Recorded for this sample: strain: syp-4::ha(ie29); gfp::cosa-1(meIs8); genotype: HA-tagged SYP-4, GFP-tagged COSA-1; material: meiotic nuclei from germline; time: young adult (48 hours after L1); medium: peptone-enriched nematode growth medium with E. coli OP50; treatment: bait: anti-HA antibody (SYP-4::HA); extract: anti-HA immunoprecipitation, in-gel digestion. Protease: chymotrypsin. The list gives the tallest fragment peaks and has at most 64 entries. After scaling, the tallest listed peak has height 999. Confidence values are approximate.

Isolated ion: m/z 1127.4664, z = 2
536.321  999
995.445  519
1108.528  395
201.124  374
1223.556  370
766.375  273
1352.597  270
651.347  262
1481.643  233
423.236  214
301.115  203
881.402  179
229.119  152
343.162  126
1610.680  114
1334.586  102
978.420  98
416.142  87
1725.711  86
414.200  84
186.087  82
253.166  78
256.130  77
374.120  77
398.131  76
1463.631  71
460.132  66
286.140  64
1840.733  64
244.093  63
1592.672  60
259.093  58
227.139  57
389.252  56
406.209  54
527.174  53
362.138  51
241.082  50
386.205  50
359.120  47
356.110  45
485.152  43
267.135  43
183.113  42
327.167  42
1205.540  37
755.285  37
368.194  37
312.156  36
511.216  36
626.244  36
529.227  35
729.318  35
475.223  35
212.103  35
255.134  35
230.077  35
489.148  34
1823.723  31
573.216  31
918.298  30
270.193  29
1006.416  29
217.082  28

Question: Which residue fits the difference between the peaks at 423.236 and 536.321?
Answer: A difference of 113.085 is observed; it matches leucine or isoleucine (L/I), residue mass 113.084.

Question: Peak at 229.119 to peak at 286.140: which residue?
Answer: Taking the difference yields 57.021, in agreement with glycine (G), residue mass 57.021.

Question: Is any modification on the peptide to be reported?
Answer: Nope.

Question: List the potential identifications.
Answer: DLGGADDEEEDINDDDIRTF [99%]

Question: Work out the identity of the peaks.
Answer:
| m/z | ion |
|---|---|
| 536.321 | y4 |
| 995.445 | y8 |
| 1108.528 | y9 |
| 201.124 | a2 |
| 1223.556 | y10 |
| 766.375 | y6 |
| 1352.597 | y11 |
| 651.347 | y5 |
| 1481.643 | y12 |
| 423.236 | y3 |
| 301.115 | internal-GGAD |
| 881.402 | y7 |
| 229.119 | b2 |
| 343.162 | b4 |
| 1610.680 | y13 |
| 1334.586 | y11-H2O |
| 978.420 | y8-NH3 |
| 1725.711 | y14 |
| 414.200 | b5 |
| 186.087 | internal-GGA |
| 374.120 | internal-DEE |
| 1463.631 | y12-H2O |
| 460.132 | internal-NDDD |
| 286.140 | b3 |
| 1840.733 | y15 |
| 244.093 | internal-GAD |
| 1592.672 | y13-H2O |
| 259.093 | internal-EE |
| 406.209 | y3-NH3 |
| 241.082 | internal-EE-H2O |
| 386.205 | a5 |
| 359.120 | internal-GADD |
| 356.110 | internal-DEE-H2O |
| 267.135 | y2 |
| 1205.540 | y10-H2O |
| 755.285 | b8-H2O |
| 511.216 | b6-H2O |
| 626.244 | b7-H2O |
| 529.227 | b6 |
| 230.077 | internal-ND |
| 489.148 | internal-DDEE |
| 1823.723 | y15-NH3 |
| 270.193 | internal-IR |